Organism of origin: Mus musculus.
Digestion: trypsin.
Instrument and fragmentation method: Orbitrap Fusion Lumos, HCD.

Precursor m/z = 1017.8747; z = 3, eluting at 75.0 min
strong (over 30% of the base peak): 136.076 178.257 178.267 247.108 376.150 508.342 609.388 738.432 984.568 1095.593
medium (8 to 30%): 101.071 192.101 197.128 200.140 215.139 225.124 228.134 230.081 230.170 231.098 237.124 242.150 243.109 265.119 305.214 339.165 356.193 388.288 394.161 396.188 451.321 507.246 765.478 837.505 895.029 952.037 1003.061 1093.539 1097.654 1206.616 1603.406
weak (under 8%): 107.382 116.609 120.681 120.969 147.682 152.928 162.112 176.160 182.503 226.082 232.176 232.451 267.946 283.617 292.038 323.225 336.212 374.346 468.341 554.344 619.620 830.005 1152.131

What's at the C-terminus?
Residue: lysine (K).

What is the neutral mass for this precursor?
3050.602 Da, calculated as (m/z − 1.00728) × 3.

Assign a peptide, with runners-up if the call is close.
YTELQNLGETDEEK[+304.2071]LFVETGK[+304.2071] [firm]

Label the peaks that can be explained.
101.071 imm. Q | 136.076 imm. Y | 200.140 NL-CO internal | 228.134 NL internal | 231.098 TE internal | 237.124 a(2) | 242.150 LQ internal | 243.109 QN internal | 247.108 b(2)-H2O | 265.119 b(2) | 305.214 intact tag | 356.193 LQN internal | 376.150 b(3)-H2O | 394.161 b(3) | 451.321 y(1) | 507.246 b(4) | 508.342 y(2) | 609.388 y(3) | 738.432 y(4) | 765.478 y(8)^2 | 830.005 y(9)^2 | 837.505 y(5) | 952.037 y(11)^2 | 984.568 y(6) | 1095.593 y(14)^2 | 1097.654 y(7) | 1152.131 y(15)^2